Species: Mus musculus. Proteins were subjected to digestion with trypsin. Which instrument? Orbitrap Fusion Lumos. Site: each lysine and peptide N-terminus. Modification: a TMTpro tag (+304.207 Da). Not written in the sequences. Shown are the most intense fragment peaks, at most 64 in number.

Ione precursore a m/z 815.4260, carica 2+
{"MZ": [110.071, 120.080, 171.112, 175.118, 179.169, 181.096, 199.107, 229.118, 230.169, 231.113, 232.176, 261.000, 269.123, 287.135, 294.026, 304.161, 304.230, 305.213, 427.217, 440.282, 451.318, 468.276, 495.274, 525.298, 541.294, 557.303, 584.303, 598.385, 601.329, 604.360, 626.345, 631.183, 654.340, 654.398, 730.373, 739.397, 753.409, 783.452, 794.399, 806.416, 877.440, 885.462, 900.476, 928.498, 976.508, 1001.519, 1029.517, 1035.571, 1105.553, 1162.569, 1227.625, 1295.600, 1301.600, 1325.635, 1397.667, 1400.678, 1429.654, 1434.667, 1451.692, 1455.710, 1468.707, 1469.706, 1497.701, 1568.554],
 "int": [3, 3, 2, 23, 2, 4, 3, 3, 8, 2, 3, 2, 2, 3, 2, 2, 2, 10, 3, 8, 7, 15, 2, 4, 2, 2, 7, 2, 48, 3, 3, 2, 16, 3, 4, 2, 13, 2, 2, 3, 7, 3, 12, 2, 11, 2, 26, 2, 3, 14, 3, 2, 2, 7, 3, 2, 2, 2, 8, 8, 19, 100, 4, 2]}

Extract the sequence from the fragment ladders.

With m/z 815.4260 and charge 2+, the precursor has a neutral mass of 1628.837 Da.

With water plus a proton (19.018) as the starting point, the y ladder from the C-terminus reads:
y1 175.118: +156.100 = R
y2 304.161: +129.043 = E
y? 601.329: +297.168 = a gap (residues unknown)
y? 730.373: +129.044 = E
y? 877.440: +147.067 = F
y? 976.508: +99.068 = V
y? 1105.553: +129.045 = E
y? 1162.569: +57.016 = G
Taking the last y ion from MH+ leaves 467.28 = Y with the terminal +304.21

b ladder, starting at 1.007 for a proton, read from the N-terminus:
b1 468.276: +467.269 = Y with the terminal +304.21
b2 525.298: +57.022 = G
b3 654.340: +129.042 = E
b4 753.409: +99.069 = V
b5 900.476: +147.067 = F
b6 1029.517: +129.041 = E
b8 1227.625: +198.108 = a gap that may be P + T (this step gives no order)
MH+ - H2O - last b ion: 384.21 = a gap (residues unknown)

From b 1227.625, y 304.161 and the neutral mass: 99.07 = V

What the steps support is YGEVFE<gap 198.108>VER; they leave the rest open.

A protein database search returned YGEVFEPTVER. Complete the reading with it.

PT accounts for the 198.108 gap (calc. 198.100).
Whole peptide: calculated 1628.837 Da, measured 1628.837.

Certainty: 99%
What each peak is:
601.329: y5
1029.517: b6
175.118: y1
654.340: b3
468.276: b1
1162.569: y10
753.409: b4
900.476: b5
976.508: y8
305.213: intact tag
440.282: a1
584.303: y5-NH3
877.440: y7
525.298: b2
181.096: internal-PT-H2O
730.373: y6
120.080: imm(F)
229.118: internal-EV
427.217: internal-EPTV
806.416: precursor-H2O++
287.135: y2-NH3
1105.553: y9
626.345: a3
1227.625: b8
199.107: internal-PT
304.161: y2
171.112: internal-PT-CO
1001.519: a6